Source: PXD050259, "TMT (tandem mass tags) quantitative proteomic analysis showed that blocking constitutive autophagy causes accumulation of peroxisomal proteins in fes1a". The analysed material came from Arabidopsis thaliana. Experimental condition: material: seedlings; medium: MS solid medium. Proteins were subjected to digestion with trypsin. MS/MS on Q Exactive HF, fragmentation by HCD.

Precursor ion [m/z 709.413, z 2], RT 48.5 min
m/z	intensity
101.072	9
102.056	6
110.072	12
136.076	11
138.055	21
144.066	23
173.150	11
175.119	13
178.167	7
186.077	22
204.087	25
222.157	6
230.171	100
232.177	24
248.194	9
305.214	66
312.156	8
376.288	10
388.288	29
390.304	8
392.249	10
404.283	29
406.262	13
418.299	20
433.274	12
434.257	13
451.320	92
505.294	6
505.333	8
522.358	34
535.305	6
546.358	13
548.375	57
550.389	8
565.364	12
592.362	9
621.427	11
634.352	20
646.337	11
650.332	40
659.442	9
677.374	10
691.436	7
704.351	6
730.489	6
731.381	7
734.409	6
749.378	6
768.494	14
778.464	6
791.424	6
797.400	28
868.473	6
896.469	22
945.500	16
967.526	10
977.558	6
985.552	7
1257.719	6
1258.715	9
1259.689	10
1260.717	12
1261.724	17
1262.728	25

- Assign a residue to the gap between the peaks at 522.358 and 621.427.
  The residue matching the gap of 99.069 is valine (V), residue mass 99.068.

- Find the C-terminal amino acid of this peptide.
  Lysine, i.e. K.

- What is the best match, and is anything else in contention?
  1) [TMTpro]-TEDFVAK[TMTpro] | 99%

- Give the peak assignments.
  102.056: immonium E, 305.214: whole tag, 406.262: b1, 451.320: y1, 505.333: y2-NH3, 522.358: y2, 535.305: b2, 621.427: y3, 650.332: b3, 768.494: y4, 797.400: b4, 868.473: a5, 896.469: b5

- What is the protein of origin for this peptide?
  Aspergillus nuclease S1 (AT9943_LOCUS16265, A0A7G2EZ87), residues 160 to 166; the same sequence is also encoded elsewhere (other genes: 2).

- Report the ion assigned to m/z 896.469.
  The peak at m/z 896.469 belongs to b5, i.e. the first 5 residues (TEDFV), charge 1+.